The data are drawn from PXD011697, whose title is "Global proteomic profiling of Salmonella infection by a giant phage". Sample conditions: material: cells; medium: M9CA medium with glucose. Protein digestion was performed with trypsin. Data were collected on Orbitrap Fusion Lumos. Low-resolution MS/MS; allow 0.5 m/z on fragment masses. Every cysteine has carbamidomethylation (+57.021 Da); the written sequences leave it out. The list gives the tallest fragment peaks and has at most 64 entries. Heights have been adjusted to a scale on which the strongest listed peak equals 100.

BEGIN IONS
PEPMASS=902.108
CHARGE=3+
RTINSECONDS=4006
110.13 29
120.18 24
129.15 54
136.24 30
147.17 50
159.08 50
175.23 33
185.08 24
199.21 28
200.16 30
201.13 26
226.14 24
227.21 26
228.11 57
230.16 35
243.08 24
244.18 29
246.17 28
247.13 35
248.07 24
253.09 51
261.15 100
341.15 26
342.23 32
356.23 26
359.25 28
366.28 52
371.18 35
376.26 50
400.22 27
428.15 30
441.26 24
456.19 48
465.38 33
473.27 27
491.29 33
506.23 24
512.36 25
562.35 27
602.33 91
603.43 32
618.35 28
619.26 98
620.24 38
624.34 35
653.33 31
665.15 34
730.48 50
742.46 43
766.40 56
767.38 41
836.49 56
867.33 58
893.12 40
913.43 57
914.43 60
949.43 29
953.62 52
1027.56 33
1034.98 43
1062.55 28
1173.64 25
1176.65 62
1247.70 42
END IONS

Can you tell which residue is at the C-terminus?
R, arginine.

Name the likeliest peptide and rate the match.
GGLMNYYGTTYHVAPVIHQPGICR (confident, 99%)

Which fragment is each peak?
* 175.23 = y1 +R
* 602.33 = y5
* 730.48 = y6 +Q
* 867.33 = y7 +H
* 1176.65 = y10 +PVI
* 1247.70 = y11 +A
* 624.34 = y11^2+
* 742.46 = y13^2+ +HV
* 953.62 = y17^2+
* 1034.98 = y18^2+ +Y
* 1173.64 = y20^2+ +NY
* 228.11 = b3 +GGL
* 359.25 = b4 +M
* 473.27 = b5 +N
* 400.22 = b7^2+ +YY
* 1062.55 = y9-NH3
* 341.15 = b4-H2O
* 456.19 = b5-NH3
* 618.35 = b6-H2O
* 619.26 = b6-NH3
* 200.16 = a3
* 110.13 = H immonium
* 136.24 = Y immonium
* 603.43 = y5 isotope
* 620.24 = b6-NH3 isotope

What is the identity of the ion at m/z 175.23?
The ion y1 accounts for m/z 175.23: the last residue (R), charge 1+.